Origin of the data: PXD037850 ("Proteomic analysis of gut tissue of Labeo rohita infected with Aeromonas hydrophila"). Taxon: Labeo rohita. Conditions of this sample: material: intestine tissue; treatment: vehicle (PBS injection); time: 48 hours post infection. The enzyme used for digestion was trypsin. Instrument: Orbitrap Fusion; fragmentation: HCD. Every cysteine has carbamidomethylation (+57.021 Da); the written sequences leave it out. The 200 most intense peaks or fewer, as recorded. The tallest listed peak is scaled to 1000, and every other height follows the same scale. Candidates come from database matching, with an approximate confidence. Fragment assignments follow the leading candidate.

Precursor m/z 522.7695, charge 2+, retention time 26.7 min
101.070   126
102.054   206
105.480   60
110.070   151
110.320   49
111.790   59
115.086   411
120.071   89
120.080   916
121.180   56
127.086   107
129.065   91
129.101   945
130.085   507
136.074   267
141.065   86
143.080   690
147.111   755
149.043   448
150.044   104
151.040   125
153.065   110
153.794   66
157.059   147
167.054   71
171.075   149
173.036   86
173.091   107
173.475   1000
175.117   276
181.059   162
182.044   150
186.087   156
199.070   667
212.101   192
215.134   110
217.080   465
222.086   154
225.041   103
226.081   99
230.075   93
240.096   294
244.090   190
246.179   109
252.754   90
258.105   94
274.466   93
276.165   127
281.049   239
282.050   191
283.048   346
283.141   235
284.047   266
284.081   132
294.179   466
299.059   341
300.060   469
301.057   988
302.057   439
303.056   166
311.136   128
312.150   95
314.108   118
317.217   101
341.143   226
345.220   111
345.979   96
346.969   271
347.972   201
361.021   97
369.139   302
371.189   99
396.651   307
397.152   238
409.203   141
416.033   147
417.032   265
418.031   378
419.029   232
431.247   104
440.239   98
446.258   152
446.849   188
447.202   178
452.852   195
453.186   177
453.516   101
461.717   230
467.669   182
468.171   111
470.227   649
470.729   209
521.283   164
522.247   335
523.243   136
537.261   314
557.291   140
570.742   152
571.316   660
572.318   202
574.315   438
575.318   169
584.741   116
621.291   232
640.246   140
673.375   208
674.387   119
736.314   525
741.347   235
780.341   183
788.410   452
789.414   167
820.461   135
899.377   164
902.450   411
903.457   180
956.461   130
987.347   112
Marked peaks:
immonium Q 101.070
immonium E 102.054
a2 115.086
y1-H2O 129.101
y1-NH3 130.085
b2 143.080
y1 147.111
b3-NH3 240.096
y2 246.179
y3 317.217
y4 446.258
y5-NH3 557.291
y5 574.315
y5 13C 575.318
y6 673.375
y7 788.410
y7 13C 789.414
y8 902.450
y8 13C 903.457
y9-NH3 956.461
Proposed sequence: AANDVQEAVK (firm, 99%)
PTMs: none
Chemical formula: C43H73N13O17
Calculated mass: 1043.5247 Da
Explained intensity: 23%
Backbone bonds with an ion: 8 of 9
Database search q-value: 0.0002